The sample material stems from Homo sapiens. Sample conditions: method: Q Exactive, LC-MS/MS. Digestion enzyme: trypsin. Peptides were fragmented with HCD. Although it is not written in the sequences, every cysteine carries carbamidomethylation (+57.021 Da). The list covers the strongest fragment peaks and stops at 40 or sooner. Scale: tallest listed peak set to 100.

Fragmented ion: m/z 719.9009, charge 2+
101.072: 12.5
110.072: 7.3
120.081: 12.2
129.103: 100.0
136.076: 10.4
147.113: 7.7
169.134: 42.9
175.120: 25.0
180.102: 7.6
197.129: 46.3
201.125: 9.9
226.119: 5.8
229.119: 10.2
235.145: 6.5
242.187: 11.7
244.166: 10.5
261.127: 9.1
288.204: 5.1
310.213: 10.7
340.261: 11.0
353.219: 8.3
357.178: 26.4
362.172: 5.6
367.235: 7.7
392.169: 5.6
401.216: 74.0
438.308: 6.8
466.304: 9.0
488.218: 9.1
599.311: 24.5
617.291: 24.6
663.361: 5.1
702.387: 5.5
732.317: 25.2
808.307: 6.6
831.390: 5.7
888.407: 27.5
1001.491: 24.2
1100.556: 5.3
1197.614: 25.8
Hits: {"LKPVIGVN(+0.98)TDPER": "99%"}
Modified residues: deamidation on N8
Chemical formula: C63H107N17O21
Theoretical neutral mass: 1437.7827 Da
Matched intensity: 58%
Cleavages seen: 10 of 12
Residues the ladder does not order: T9-D10, P11-E12
Interpreted peaks: y1 175.120, y3 401.216, y5 617.291, y6 732.317, y7 831.390, y8 888.407, y9 1001.491, y10 1100.556, y11 1197.614, y11++ 599.311, y12++ 663.361, b2 242.187, b4 438.308, PV-CO internal 169.134, PV internal 197.129, PVI internal 310.213, PVIG internal 367.235, PVIGV internal 466.304